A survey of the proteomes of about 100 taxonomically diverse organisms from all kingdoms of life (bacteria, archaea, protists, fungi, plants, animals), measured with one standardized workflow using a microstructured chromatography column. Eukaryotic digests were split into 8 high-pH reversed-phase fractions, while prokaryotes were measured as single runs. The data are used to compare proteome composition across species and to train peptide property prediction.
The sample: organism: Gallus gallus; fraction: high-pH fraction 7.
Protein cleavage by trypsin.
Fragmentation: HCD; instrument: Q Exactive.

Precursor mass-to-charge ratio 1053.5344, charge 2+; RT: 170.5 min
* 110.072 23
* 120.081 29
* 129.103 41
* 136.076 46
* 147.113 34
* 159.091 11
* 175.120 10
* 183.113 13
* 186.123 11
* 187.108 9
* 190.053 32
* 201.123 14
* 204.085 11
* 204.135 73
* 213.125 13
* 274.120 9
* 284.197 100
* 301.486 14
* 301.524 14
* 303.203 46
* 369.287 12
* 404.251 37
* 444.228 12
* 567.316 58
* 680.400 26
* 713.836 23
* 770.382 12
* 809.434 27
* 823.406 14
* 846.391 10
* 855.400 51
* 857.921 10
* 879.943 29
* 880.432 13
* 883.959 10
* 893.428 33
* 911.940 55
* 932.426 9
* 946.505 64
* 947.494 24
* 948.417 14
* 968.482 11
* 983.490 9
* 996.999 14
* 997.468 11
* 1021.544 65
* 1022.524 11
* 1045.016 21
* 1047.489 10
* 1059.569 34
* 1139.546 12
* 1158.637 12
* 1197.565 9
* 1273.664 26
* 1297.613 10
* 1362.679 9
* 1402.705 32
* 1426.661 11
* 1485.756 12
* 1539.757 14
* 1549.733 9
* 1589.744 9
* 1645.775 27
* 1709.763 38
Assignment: LGIIC[Carbamidomethyl]M[Oxidation]EDVIHEIYTVGK (99%)
Molecular formula: C93H152N22O29S2 | Calculated mass: 2105.0537 Da | Backbone bonds with an ion: 17 of 17 | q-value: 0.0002 | From protein: Large ribosomal subunit protein uL30 (RPL7, Q5ZJ56) | Location: 180-197 | Taxon: Gallus gallus | Order not fixed by the main ion series: none
Peak annotations: {"284.197": "b3", "204.135": "y2", "946.505": "y8", "567.316": "y5", "911.940": "y15 2+", "855.400": "y14 2+", "303.203": "y3", "136.076": "immonium Y", "129.103": "y1-H2O", "1709.763": "y14", "404.251": "y4", "147.113": "y1", "1059.569": "y9", "893.428": "b15-H2O 2+", "1402.705": "y12", "879.943": "y15-CH4SO 2+", "809.434": "y7", "680.400": "y6", "1273.664": "y11", "713.836": "b12 2+", "110.072": "immonium H", "1045.016": "parent-NH3 2+", "201.123": "internal-TV", "1539.757": "b13", "948.417": "b8", "996.999": "y17 2+", "183.113": "internal-TV-H2O", "1158.637": "y10", "1485.756": "y13-CH4SO", "444.228": "internal-GIIC[Carbamidomethyl]", "770.382": "b13 2+", "1426.661": "b12", "968.482": "y16 2+", "186.123": "y2-H2O", "1047.489": "b9", "846.391": "y14-H2O 2+", "1297.613": "b11", "1362.679": "b12-CH4SO", "187.108": "y2-NH3", "1549.733": "y13", "983.490": "b9-CH4SO", "274.120": "internal-IC[Carbamidomethyl]"}